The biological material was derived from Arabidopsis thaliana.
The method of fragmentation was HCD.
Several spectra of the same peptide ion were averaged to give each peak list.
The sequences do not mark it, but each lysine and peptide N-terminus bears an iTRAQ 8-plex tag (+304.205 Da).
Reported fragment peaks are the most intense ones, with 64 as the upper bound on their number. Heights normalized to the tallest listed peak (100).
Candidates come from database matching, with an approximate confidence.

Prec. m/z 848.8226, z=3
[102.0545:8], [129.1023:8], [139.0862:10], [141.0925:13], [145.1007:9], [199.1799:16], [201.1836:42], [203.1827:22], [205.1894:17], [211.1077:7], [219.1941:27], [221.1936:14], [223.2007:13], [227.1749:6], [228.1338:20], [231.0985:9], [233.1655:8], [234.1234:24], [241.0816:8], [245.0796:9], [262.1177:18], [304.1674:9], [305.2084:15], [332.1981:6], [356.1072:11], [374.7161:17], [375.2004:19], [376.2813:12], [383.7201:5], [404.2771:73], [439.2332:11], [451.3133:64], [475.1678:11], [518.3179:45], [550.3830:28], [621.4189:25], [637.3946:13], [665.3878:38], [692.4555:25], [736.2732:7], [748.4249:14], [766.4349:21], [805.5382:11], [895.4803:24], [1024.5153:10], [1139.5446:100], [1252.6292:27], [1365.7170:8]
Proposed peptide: VNFTEEDLLINFLAAVK
Estimated confidence: 99%
Modifications: only the fixed ones | Formula: C104[13C]14H190N26[15N]2O33 | Source protein: Large ribosomal subunit protein uL1c (RPL1, Q9LY66) | Location: 286-302 | Species: Arabidopsis thaliana
Annotation:
451.3133  y1+
550.3830  y2+
621.4189  y3+
692.4555  y4+
805.5382  y5+
404.2771  b1+
518.3179  b2+
665.3878  b3+
766.4349  b4+
895.4803  b5+
1024.5153  b6+
1139.5446  b7+
1252.6292  b8+
1365.7170  b9+
748.4249  b4-H2O+
376.2813  a1+
637.3946  a3+
199.1799  int LL-CO
227.1749  int LL
228.1338  int IN
231.0985  int TE
234.1234  int NF-CO
245.0796  int ED
262.1177  int NF
332.1981  int FLA
375.2004  int INF
475.1678  int TEED
102.0545  imm(E)
305.2084  cleaved tag